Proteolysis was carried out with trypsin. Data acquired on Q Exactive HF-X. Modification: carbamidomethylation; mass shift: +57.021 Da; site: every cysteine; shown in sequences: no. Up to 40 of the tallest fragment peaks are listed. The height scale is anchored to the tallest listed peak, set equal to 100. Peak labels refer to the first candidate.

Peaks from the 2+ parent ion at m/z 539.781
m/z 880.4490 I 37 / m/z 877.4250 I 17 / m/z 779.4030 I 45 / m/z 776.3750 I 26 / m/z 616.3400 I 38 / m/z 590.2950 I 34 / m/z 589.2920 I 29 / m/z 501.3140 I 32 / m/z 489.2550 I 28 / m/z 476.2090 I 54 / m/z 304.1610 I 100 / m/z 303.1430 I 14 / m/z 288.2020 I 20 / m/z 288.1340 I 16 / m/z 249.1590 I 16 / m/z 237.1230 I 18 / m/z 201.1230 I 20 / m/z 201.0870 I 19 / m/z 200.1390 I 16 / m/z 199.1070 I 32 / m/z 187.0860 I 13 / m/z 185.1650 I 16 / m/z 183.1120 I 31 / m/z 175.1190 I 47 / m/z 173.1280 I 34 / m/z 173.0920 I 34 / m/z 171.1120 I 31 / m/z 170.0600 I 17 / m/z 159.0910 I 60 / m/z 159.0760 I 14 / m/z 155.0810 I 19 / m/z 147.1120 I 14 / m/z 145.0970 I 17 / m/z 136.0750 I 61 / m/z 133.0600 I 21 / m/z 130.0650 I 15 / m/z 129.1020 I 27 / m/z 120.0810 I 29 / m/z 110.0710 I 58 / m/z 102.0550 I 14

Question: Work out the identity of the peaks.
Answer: 175.1190 (y1), 501.3140 (y5), 616.3400 (y6), 779.4030 (y7), 880.4490 (y8), 489.2550 (y9++), 199.1070 (b2), 171.1120 (a2), 136.0750 (Y immonium)

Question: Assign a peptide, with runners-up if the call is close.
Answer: TPTYDGVLGR [0.99]

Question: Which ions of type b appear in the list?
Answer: b2.

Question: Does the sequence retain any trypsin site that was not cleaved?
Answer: None were missed.